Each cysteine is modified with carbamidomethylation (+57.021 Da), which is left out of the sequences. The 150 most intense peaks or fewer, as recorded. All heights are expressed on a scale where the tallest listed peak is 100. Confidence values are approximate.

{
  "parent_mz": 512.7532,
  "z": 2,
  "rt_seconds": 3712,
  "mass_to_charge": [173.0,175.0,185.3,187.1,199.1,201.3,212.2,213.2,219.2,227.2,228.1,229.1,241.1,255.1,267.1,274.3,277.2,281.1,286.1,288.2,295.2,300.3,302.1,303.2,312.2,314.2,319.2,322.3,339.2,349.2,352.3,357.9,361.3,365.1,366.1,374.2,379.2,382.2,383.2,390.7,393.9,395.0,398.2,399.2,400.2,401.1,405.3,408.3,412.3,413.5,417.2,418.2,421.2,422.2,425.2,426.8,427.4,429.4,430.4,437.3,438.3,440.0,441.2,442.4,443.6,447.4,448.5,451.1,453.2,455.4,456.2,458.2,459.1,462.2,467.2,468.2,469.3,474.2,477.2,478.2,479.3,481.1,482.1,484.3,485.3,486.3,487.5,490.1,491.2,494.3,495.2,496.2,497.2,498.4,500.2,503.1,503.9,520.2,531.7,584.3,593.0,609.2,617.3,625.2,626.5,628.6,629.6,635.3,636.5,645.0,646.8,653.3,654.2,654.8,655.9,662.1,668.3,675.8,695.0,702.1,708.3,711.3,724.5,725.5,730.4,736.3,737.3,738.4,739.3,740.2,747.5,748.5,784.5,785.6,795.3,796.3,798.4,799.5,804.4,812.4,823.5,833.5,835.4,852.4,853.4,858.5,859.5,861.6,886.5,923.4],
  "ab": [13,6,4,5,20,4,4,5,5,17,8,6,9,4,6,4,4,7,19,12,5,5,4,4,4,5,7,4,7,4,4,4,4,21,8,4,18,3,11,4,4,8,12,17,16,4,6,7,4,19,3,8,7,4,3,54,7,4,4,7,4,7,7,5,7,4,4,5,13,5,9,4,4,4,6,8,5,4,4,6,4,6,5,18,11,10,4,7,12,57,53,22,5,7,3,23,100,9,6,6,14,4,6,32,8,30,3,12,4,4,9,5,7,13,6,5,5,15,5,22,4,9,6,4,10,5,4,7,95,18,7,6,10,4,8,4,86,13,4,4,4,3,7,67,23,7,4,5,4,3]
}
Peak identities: 175.0 = y(1); 379.2 = y(3); 494.3 = y(4); 625.2 = y(5); 739.3 = y(6); 852.4 = y(7); 426.8 = y(7)^2+; 173.0 = b(2); 286.1 = b(3); 383.2 = b(4)-NH3; 503.9 = prec-H2O^2+; 740.2 = y(6) M+1; 853.4 = y(7) M+1
Candidates, best first:
- TAINMDGFR (confidence 0.90)
Modified residues: none
Calculated monoisotopic mass: 1023.4808 Da
Mass error: +10.8 ppm
Precursor neutral mass: 1023.492 Da
Order taken from the database: T1-A2, G7-F8

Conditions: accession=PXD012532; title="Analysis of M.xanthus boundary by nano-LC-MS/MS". The sample is from Myxococcus xanthus DK 1622. Recorded for this sample: strain: DK1622; material: colony cells from interaction zone; medium: CTT agar (1.5%); pairing: wild type with wild type (non-boundary); genotype: wild type. Enzyme used for proteolysis: trypsin. Spectra from LTQ Orbitrap Velos, fragmentation method CID. MS2 resolution: low (0.5 m/z tolerance).